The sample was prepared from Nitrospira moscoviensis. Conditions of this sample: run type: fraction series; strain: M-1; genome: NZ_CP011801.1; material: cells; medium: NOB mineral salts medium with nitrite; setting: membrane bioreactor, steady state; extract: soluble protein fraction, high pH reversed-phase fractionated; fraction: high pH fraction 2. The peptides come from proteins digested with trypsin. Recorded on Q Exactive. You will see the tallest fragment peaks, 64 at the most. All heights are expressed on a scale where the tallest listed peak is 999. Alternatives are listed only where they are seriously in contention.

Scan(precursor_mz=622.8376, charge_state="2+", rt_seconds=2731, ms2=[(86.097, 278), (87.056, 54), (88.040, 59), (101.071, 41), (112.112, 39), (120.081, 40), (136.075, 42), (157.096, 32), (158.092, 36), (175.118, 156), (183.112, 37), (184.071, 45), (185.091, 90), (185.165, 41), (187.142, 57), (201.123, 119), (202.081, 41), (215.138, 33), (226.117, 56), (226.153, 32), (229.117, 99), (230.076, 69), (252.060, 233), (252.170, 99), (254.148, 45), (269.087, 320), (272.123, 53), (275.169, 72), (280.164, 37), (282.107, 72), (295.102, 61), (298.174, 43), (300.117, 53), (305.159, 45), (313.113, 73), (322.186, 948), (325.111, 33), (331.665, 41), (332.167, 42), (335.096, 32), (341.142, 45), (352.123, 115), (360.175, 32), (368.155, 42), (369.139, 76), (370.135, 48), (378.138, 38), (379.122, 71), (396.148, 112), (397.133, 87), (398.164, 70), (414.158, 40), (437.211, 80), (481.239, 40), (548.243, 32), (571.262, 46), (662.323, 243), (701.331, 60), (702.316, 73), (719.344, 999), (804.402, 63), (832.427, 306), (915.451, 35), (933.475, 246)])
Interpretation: EVVITEDAIAGK
Estimated confidence: highly likely, 90%
Modified residues: none
Monoisotopic mass: 1243.6660 Da
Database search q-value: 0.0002
Source protein: ATP-dependent Clp protease ATP-binding subunit ClpX (clpX, A0A0K2G6R0)
Neutral mass: 1243.661 Da
Stretches of unproven order: E1-V2, V3-I4, T5-I9, A10-K12
Fragment matches:
  86.097 immonium L/I
  88.040 immonium D
  201.123 a2
  229.117 b2
  275.169 y3
  804.402 y8